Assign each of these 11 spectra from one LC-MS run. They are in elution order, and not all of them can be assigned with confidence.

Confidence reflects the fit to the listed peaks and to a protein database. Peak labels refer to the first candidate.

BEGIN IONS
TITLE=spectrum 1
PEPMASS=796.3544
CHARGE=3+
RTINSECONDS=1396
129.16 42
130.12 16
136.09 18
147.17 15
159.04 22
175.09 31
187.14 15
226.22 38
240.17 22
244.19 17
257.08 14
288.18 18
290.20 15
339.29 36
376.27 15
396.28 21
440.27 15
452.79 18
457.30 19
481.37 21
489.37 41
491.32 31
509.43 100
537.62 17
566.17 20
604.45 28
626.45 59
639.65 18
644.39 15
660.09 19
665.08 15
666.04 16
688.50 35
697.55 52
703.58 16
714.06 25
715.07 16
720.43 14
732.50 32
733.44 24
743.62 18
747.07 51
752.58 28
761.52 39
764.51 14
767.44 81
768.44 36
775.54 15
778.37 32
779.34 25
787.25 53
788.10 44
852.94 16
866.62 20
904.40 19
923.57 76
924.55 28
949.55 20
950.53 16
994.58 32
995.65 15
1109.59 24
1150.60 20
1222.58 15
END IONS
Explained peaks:
| m/z | ion |
|---|---|
| 136.09 | imm Y |
| 175.09 | y1 |
| 290.20 | b3-18 |
| 376.27 | y3 |
| 452.79 | b8^2 |
| 489.37 | y4 |
| 604.45 | y5 |
| 688.50 | b6 or b13-18^2 |
| 697.55 | b13^2 |
| 752.58 | b15-18^2 |
| 761.52 | b15^2 |
| 767.44 | y6 |
| 768.44 | y6+i |
| 775.54 | b7 |
| 866.62 | y7 |
| 904.40 | b8 |
| 923.57 | y8 |
| 924.55 | y8+i |
| 994.58 | y9 |
| 995.65 | y9+i |
| 1109.59 | y10 |
Best match: GIHGEH[+57.0215]SESTGEDAGVYDISNR, 40%; or GIH[+57.0215]GEHSESTGEDAGVYDISNR, 15%; or [+57.0215]-GIHGEHSESTGEDAGVYDISNR, 10%; or GIHGE[+57.0215]HSESTGEDAGVYDISNR, 5%; or other, 30%

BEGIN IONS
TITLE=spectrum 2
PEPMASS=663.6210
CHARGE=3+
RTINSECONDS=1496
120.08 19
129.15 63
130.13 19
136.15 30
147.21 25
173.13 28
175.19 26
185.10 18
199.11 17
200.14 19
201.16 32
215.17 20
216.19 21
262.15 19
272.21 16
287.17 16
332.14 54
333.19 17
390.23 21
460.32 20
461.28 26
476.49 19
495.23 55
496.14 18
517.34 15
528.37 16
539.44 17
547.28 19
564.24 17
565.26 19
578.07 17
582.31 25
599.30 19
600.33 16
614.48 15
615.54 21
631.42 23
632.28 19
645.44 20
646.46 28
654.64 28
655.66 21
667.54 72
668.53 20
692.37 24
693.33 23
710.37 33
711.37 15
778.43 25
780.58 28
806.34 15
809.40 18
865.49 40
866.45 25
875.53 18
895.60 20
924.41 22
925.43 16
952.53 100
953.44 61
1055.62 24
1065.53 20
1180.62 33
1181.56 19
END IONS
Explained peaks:
| m/z | ion |
|---|---|
| 129.15 | y1-18 |
| 136.15 | imm Y |
| 147.21 | y1 |
| 262.15 | y2 |
| 332.14 | b2 |
| 390.23 | y3 |
| 461.28 | y4 |
| 495.23 | b3 |
| 496.14 | b3+i |
| 564.24 | b4-18 |
| 565.26 | b4-17 |
| 582.31 | b4 |
| 645.44 | y6-18 |
| 692.37 | b5-18 |
| 710.37 | b5 |
| 711.37 | b5+i |
| 778.43 | y7 |
| 809.40 | b6 |
| 865.49 | y8 |
| 866.45 | y8+i |
| 924.41 | b7 |
| 925.43 | b7+i |
| 952.53 | y9 |
| 953.44 | y9+i |
| 1065.53 | y10 |
| 1180.62 | y11 |
| 1181.56 | y11+i |
Best match: [+57.0215]-C[+57.0215]NYSQVDISSDSDAKDK, 75%; or other, 25%

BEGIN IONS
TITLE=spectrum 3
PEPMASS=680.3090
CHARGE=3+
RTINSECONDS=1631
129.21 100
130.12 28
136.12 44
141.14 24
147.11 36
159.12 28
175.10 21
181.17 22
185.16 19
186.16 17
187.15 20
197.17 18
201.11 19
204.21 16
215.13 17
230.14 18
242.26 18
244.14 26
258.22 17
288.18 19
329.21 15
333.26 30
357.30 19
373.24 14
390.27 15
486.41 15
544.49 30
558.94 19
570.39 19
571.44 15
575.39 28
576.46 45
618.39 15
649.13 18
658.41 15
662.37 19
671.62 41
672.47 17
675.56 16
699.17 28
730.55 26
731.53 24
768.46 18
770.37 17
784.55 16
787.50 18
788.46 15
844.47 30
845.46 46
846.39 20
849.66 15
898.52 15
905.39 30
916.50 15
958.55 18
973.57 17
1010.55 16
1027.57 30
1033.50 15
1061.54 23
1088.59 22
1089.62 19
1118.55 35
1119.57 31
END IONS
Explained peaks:
| m/z | ion |
|---|---|
| 129.21 | y1-18 |
| 136.12 | imm Y |
| 147.11 | y1 |
| 570.39 | y5 |
| 730.55 | y6 |
| 845.46 | y7 |
| 846.39 | y7+i |
| 973.57 | y8 |
| 1088.59 | y9 |
| 1089.62 | y9+i |
Best match: YQNDVC[+57.0215]AVDQDC[+57.0215]PGIRK isolated at M+1, 70%; or other, 30%

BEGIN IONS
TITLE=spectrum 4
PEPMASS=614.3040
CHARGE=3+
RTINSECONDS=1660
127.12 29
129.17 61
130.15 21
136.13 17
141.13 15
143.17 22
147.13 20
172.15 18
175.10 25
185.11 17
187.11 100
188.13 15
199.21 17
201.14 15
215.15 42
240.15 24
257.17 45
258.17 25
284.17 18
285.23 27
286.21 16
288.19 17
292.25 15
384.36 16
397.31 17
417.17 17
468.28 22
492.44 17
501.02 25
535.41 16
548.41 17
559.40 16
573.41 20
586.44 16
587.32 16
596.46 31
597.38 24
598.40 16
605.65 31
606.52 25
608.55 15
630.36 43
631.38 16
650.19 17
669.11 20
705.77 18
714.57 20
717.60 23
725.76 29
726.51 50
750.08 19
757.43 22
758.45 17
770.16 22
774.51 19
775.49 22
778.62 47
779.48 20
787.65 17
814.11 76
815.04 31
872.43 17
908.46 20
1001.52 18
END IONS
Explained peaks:
| m/z | ion |
|---|---|
| 129.17 | y1-18 |
| 147.13 | y1 |
| 187.11 | a2 |
| 215.15 | b2 |
| 284.17 | y2 |
| 608.55 | p-18^3 |
| 714.57 | y11^2 |
| 750.08 | y12^2 |
| 778.62 | y13^2 |
| 814.11 | y14^2 |
| 872.43 | y6 |
| 1001.52 | y7 |
Best match: DVAGAEALLEHH[+57.0215]QEHK, 25%; or DVAGAEALLEH[+57.0215]HQEHK, 20%; or DVAGAEALLEHHQE[+57.0215]HK, 20%; or other, 35%

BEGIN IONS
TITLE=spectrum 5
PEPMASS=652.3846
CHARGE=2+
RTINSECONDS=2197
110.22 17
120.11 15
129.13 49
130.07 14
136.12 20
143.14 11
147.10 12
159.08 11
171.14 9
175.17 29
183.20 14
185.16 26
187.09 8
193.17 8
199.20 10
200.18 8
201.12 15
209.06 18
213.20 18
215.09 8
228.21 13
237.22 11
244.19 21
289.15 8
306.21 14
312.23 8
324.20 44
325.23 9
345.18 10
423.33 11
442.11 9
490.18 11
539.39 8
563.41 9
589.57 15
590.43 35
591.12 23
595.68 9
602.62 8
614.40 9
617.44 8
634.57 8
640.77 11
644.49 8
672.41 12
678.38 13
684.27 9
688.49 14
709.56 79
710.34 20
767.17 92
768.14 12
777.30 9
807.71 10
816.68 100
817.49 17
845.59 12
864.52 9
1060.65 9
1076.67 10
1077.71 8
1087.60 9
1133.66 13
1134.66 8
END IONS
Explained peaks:
| m/z | ion |
|---|---|
| 120.11 | imm F |
| 129.13 | y1-18 |
| 147.10 | y1 |
| 228.21 | b2 |
| 244.19 | y2 |
| 345.18 | y3 |
| 423.33 | b4-17 |
| 563.41 | y5 |
| 678.38 | y6 |
| 777.30 | y7 |
| 864.52 | y8 |
| 1060.65 | b10 |
| 1076.67 | y10 |
| 1077.71 | y10+i |
Best match: KVVLSVN[+0.9840]AFTPK, 90%
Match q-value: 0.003; Organism: Exaiptasia diaphana; Order not shown by the fragments: K1-V2, V3-L4, A8-F9

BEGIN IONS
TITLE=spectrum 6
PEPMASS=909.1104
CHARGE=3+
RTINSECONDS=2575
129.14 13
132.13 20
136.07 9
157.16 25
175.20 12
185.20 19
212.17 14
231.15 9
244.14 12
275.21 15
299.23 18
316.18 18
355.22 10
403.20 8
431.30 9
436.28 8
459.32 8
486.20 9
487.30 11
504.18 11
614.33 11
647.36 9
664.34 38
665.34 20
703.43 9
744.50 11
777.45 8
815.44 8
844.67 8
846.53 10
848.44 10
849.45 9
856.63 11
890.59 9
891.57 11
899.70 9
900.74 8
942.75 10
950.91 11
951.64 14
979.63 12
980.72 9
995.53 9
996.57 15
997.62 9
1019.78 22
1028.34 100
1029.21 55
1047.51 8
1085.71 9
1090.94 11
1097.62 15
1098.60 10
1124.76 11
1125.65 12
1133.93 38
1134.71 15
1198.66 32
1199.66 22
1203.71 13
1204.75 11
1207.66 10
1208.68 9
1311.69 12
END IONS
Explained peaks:
| m/z | ion |
|---|---|
| 157.16 | a2 or y1-18 |
| 175.20 | y1 |
| 185.20 | b2 |
| 299.23 | b3 |
| 431.30 | a4 |
| 459.32 | b4 |
| 487.30 | y5 |
| 899.70 | b18-18^2 |
| 950.91 | y19^2 |
| 979.63 | y20^2 |
| 995.53 | b20^2 |
| 996.57 | y10 |
| 997.62 | y10+i |
| 1028.34 | y21^2 |
| 1097.62 | y11 |
| 1098.60 | y11+i |
| 1124.76 | y23-18^2 |
| 1133.93 | y23^2 |
| 1198.66 | y12 |
| 1199.66 | y12+i |
| 1311.69 | y13 |
Best match: AINC[+57.0215]PNPGPLANGHITTSSSTFGPGTR isolated at M+1, 90%; or AINC[+57.0215]PNPGPLAN[+0.9840]GHITTSSSTFGPGTR, 5%
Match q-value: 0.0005; Organism: Exaiptasia diaphana; Order not shown by the fragments: A1-I2, P5-N6, P9-H14, T21-F22, G23-T26

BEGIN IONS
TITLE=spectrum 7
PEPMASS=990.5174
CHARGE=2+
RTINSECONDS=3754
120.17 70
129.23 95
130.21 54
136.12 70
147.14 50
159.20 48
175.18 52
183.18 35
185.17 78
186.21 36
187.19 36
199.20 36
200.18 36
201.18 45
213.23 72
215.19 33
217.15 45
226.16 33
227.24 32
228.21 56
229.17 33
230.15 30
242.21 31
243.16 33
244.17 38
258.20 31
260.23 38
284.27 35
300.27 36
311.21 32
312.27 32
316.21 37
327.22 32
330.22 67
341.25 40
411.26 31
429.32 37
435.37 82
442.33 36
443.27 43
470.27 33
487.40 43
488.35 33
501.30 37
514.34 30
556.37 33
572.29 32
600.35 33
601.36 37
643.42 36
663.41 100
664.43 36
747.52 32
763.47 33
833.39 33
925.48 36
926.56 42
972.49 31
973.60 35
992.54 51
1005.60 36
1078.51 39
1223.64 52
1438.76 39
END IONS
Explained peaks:
| m/z | ion |
|---|---|
| 129.23 | y1-18 |
| 136.12 | imm Y |
| 147.14 | y1 |
| 185.17 | a2 |
| 213.23 | b2 |
| 242.21 | y2-18 |
| 260.23 | y2 |
| 300.27 | b3 |
| 411.26 | b4-18 |
| 429.32 | b4 |
| 487.40 | y4 |
| 600.35 | y5 |
| 643.42 | b6 |
| 763.47 | y6 |
| 1005.60 | y8 |
Best match: VLSELTNGC[+57.0215]NQYLNLIK isolated at M+1, 95%
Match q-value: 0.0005; Organism: Exaiptasia diaphana; Order not shown by the fragments: V1-L2, L5-T6, N7-C9, N10-Q11, N14-L15

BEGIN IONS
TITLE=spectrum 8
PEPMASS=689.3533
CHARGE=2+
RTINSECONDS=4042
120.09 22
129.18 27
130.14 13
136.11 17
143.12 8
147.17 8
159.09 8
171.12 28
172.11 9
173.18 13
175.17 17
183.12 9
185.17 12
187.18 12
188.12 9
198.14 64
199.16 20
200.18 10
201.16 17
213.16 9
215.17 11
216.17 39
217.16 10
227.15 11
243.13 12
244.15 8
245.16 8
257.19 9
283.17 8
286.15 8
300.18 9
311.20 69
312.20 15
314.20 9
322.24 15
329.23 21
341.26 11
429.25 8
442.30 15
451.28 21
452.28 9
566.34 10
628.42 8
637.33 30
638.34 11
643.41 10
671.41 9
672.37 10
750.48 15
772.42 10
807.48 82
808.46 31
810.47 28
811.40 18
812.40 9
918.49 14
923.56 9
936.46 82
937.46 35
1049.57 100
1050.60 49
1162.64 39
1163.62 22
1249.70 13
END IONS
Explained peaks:
| m/z | ion |
|---|---|
| 120.09 | imm F |
| 129.18 | b1 |
| 175.17 | y1 |
| 198.14 | b2-18 |
| 216.17 | b2 |
| 311.20 | b3-18 |
| 322.24 | y2 |
| 329.23 | b3 |
| 442.30 | b4 |
| 451.28 | y3 |
| 452.28 | y3+i |
| 566.34 | y4 |
| 628.42 | b6 |
| 637.33 | y5 |
| 638.34 | y5+i |
| 750.48 | y6 |
| 807.48 | y7 |
| 808.46 | y7+i |
| 918.49 | y8-18 |
| 936.46 | y8 |
| 937.46 | y8+i |
| 1049.57 | y9 |
| 1050.60 | y9+i |
| 1162.64 | y10 |
| 1163.62 | y10+i |
| 1249.70 | y11 |
Best match: [+57.0215]-ASILEGLADEFR, 85%; or other, 15%
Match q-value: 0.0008; Order not shown by the fragments: none

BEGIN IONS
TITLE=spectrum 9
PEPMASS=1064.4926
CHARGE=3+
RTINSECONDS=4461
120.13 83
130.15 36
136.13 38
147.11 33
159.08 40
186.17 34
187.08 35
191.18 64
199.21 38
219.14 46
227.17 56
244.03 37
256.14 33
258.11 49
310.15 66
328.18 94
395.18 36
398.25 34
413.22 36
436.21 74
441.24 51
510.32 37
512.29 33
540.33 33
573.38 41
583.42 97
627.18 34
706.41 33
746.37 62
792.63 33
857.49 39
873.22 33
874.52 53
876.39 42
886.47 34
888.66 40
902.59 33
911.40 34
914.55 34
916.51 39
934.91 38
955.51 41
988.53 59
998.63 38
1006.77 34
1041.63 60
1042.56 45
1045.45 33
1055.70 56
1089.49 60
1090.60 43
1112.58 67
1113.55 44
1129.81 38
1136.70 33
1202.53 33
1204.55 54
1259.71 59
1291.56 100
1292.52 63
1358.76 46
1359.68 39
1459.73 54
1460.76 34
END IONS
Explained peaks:
| m/z | ion |
|---|---|
| 120.13 | imm F |
| 136.13 | imm Y |
| 147.11 | y1 |
| 191.18 | a2 |
| 219.14 | b2 |
| 436.21 | y3 |
| 583.42 | y4 |
| 746.37 | y5 |
| 874.52 | y6 |
| 886.47 | b9-18 |
| 988.53 | y7 |
| 1041.63 | b10 |
| 1042.56 | b10+i |
| 1089.49 | y8 |
| 1090.60 | y8+i |
| 1112.58 | b11 |
| 1113.55 | b11+i |
| 1204.55 | y9 |
| 1259.71 | b12 |
| 1291.56 | y10 |
| 1292.52 | y10+i |
| 1358.76 | b13 |
| 1359.68 | b13+i |
| 1459.73 | b14 |
| 1460.76 | b14+i |
Best match: AFGSVEEALHAFVTPETLSDTNQYFC[+57.0215]EK isolated at M+1, 99%
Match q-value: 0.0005; Organism: Exaiptasia diaphana; Order not shown by the fragments: A1-F2, G3-H10, P15-L18, C26-E27

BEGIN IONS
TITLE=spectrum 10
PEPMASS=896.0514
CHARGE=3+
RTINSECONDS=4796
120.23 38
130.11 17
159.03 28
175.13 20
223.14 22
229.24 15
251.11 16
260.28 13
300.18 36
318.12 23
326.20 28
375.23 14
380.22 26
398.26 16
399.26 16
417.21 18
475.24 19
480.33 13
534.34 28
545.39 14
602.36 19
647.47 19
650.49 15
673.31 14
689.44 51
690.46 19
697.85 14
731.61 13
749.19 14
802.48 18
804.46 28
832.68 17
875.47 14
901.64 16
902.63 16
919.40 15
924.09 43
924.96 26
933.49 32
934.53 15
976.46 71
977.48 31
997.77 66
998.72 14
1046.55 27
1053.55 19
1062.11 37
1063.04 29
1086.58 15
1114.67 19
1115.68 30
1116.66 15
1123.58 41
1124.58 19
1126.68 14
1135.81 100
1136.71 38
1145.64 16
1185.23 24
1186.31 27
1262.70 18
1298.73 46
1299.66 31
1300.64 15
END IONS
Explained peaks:
| m/z | ion |
|---|---|
| 120.23 | imm F |
| 159.03 | imm W |
| 175.13 | y1 |
| 300.18 | b3-18 |
| 318.12 | b3 |
| 375.23 | y3 |
| 399.26 | b4-18 |
| 417.21 | b4 |
| 545.39 | y5 |
| 602.36 | y6 |
| 689.44 | y7 |
| 690.46 | y7+i |
| 804.46 | y8 |
| 875.47 | y15^2 or b14-18^2 |
| 919.40 | y9 |
| 924.09 | y16^2 |
| 976.46 | y10 |
| 977.48 | y10+i |
| 997.77 | y17^2 |
| 1062.11 | y18^2 |
| 1123.58 | y11 |
| 1124.58 | y11+i |
| 1126.68 | y19-18^2 |
| 1135.81 | y19^2 |
| 1185.23 | y20^2 |
Best match: TSEVFEFPC[+57.0215]EEWFGDDSGGLLSR plus a sodium ion in place of a proton (+21.982 Da), site not determined, 90%
Organism: Exaiptasia diaphana

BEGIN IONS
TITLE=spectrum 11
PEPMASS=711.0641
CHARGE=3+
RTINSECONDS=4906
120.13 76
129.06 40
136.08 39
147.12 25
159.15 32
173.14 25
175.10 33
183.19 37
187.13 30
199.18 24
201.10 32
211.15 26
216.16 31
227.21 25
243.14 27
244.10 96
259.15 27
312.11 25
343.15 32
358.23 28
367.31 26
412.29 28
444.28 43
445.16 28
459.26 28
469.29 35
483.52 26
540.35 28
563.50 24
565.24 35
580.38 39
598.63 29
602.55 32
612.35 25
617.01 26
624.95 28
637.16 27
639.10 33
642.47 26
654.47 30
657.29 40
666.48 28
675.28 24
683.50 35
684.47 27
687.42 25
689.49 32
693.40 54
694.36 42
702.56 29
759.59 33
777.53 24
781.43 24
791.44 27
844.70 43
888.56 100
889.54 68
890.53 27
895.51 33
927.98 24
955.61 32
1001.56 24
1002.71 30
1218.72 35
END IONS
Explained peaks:
| m/z | ion |
|---|---|
| 120.13 | imm F |
| 129.06 | b1 |
| 147.12 | y1 |
| 216.16 | a2 |
| 244.10 | b2 |
| 343.15 | b3 |
| 444.28 | b4 or y11^3 |
| 563.50 | y14^3 |
| 565.24 | y4 |
| 654.47 | b6 |
| 791.44 | y6 |
| 844.70 | y14^2 |
| 888.56 | y7 |
| 889.54 | y7+i |
| 895.51 | y15^2 |
| 1001.56 | b9 or y8 |
Best match: [+57.0215]-ADVTPIFLSEIPLLFDRK, 85%; or AD[+57.0215]VTPIFLSEIPLLFDRK, 5%
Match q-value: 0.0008; Organism: Exaiptasia diaphana; Order not shown by the fragments: P5-I6, F7-I11, F15-R17

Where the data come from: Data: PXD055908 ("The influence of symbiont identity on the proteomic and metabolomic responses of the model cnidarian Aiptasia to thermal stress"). The sample was prepared from Exaiptasia diaphana. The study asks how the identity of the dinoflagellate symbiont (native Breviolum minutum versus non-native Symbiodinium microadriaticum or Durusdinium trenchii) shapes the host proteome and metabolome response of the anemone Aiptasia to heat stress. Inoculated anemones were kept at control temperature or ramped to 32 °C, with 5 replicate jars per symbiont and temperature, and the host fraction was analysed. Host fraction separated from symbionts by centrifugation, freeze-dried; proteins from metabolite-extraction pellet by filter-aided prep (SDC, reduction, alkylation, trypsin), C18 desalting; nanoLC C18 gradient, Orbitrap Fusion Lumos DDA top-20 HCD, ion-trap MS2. The sample: material: host tissue fraction (symbionts removed). The proteins were cleaved with trypsin. Peptides were fragmented with HCD and the spectra were recorded on Orbitrap Fusion Lumos. Low-resolution MS/MS; allow 0.5 m/z on fragment masses.